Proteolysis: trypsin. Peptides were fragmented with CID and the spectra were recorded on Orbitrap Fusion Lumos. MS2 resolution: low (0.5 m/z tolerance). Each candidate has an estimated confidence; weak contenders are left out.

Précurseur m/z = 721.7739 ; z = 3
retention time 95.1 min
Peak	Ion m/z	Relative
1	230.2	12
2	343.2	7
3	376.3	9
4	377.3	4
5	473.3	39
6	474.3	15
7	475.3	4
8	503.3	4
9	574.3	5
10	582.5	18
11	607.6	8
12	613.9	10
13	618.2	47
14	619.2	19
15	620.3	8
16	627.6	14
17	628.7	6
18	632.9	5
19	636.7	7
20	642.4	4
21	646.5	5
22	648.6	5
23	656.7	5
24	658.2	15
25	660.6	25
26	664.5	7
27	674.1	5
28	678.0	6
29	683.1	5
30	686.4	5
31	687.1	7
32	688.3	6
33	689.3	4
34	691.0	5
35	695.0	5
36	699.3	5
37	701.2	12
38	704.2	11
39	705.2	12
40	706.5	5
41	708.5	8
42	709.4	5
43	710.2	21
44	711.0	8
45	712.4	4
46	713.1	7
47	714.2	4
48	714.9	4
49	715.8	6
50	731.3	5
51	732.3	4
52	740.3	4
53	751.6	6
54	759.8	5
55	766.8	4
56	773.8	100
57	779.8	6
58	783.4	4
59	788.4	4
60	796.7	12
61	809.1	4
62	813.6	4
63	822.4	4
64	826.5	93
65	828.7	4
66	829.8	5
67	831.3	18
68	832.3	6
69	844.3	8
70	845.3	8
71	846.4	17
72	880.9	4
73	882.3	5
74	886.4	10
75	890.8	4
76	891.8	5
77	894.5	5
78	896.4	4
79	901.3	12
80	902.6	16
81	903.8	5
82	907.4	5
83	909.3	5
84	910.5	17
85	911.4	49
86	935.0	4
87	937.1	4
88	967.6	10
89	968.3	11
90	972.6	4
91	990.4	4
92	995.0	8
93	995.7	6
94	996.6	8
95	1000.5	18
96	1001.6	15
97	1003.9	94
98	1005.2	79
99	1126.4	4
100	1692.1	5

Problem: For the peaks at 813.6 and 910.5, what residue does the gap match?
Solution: Peak-to-peak difference 96.9; matches proline (P), residue mass 97.1.

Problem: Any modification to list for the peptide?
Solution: Yes, record a TMT 6/10/11-plex tag on the N-terminus, carbamidomethylation on C2 and a TMT 6/10/11-plex tag on K15.

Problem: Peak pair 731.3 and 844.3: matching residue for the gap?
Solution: That is a gap of 113.0, so it matches leucine or isoleucine (L/I) (residue mass 113.1).

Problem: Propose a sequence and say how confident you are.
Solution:
1. (tmt)-LC(cam)DLLGVPRPQLVPK(tmt) (0.99)

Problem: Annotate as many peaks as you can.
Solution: 376.3 is y1, 473.3 is y2, 474.3 is y2 iso1, 503.3 is b2, 582.5 is y8(2+), 607.6 is y14(3+), 618.2 is b3, 619.2 is b3 iso1, 627.6 is b9(2+), 660.6 is y10(2+), 731.3 is b4, 773.8 is y12(2+), 796.7 is b12(2+), 813.6 is y5, 831.3 is y13(2+), 844.3 is b5, 846.4 is b13(2+), 894.5 is b14(2+), 901.3 is b6, 910.5 is y6, 911.4 is y14(2+), 1000.5 is b7

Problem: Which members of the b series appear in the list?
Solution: b2, b3, b4, b5, b6, b7, b9, b12, b13 and b14.

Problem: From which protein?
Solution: Tubulin-specific chaperone D (Tbcd, Q8BYA0), residues 1177 to 1191.

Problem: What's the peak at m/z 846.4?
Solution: Ion: b13(2+). m/z: 846.4. Corresponds to the first 13 residues (LCDLLGVPRPQLV), charge 2+.